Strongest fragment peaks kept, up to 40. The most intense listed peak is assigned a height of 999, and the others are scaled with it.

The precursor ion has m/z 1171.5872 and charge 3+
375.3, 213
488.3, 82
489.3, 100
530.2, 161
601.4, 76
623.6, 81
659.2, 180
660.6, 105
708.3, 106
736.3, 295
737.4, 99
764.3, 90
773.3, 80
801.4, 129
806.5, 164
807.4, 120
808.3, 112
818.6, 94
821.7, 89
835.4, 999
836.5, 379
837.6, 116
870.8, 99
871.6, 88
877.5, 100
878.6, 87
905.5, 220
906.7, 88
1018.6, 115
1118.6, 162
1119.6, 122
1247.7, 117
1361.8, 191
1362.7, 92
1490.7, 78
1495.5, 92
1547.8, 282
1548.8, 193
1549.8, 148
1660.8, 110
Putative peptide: HVEEAGIVPGM[+15.9949]VEEFVIIGENESDDSLLLSLR [highly likely]
Calculated monoisotopic mass: 3511.7392 Da | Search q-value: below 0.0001 | Precursor neutral mass: 3511.740 Da | Residues whose order the peaks leave open: H1-I7, P9-V16, S23-D25, S26-L27, S30-R32
Fragment ions: y3 at 375.3, y4 at 488.3, y5 at 601.4, y7 at 801.4, y10 at 1118.6, y11 at 1247.7, y12 at 1361.8, y13 at 1490.7, y14 at 1547.8, y15 at 1660.8, b7 at 736.3, b8 at 835.4, b16^2 at 870.8, b7 M+1 at 737.4, b8 M+1 at 836.5, y10 M+1 at 1119.6, y12 M+1 at 1362.7, y14 M+1 at 1548.8

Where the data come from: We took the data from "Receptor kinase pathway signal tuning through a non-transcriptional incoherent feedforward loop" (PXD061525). Sampled organism(s): Arabidopsis thaliana. The study asks how CLE45 peptide signalling through the receptor kinase BAM3 regulates its downstream effector MAKR5 in Arabidopsis vascular development. MAKR5-GFP was immunoprecipitated from wild-type or bam3-2 backgrounds after mock or CLE45 treatment in three experiments (roots, seedlings, VISUAL-assay cotyledons). Interactors and MAKR5 phosphorylation were analysed by LC-MS/MS. Sample conditions: treatment: CLE45 peptide; material: roots; dose: 20 nM; time: 3 h treatment; extract: anti-GFP immunoprecipitate, gel lane 15-250 kDa. Enzymatic digestion was performed using trypsin. The spectra were recorded on Orbitrap Fusion. Fragment m/z values are accurate only to about 0.5.